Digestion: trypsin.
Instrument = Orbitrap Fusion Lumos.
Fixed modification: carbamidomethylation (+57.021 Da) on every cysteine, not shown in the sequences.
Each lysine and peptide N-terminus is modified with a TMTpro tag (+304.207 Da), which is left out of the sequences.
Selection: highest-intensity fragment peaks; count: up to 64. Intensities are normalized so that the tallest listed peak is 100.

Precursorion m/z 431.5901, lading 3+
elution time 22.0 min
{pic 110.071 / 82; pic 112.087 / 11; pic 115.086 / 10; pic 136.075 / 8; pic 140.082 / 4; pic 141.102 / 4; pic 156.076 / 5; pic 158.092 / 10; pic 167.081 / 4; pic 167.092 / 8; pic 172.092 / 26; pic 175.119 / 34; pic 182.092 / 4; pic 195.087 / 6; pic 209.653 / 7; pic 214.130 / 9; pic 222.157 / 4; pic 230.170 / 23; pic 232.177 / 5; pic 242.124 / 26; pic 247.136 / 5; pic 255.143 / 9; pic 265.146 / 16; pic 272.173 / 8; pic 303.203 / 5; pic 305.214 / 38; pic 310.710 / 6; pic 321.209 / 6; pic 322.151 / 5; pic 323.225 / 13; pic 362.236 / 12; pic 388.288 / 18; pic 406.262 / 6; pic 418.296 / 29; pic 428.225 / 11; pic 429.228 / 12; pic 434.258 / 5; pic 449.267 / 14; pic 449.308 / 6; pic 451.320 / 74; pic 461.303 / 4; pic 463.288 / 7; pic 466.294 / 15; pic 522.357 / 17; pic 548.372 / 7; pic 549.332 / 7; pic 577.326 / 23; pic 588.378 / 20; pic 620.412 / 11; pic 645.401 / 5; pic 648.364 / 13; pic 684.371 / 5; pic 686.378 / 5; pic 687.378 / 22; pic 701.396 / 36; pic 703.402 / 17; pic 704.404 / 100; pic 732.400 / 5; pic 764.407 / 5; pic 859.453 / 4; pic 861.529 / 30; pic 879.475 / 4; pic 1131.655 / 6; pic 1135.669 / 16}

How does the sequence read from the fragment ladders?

The neutral mass calculated from the precursor m/z 431.5901 and charge 3+ is 1291.748 Da.

y-ion series, C-terminus onward, starting at 19.018 (water plus a proton):
y1 451.320: +432.302 = K(+304.21)
y2 588.378: +137.058 = H
y3 645.401: +57.023 = G
From the end of the y ladder to the whole peptide (MH+): 647.35 = a gap (residues unknown)

Starting from a proton (1.007), the b series reads from the N-terminus:
b1 362.236: +361.229 = G with the terminal +304.21
b2 449.267: +87.031 = S
b3 577.326: +128.059 = Q
b4 648.364: +71.038 = A
How far from the last b ion to MH+ minus water? 626.38 = a gap (residues unknown)

Match = GSQAGHK, mass (calc.) = 1291.749 Da.

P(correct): 98%
Fragment matches:
110.071  Imm-H
305.214  cleaved tag
362.236  b1
449.267  b2
451.320  y1
549.332  a3
577.326  b3
588.378  y2
645.401  y3
648.364  b4
687.378  b5-H2O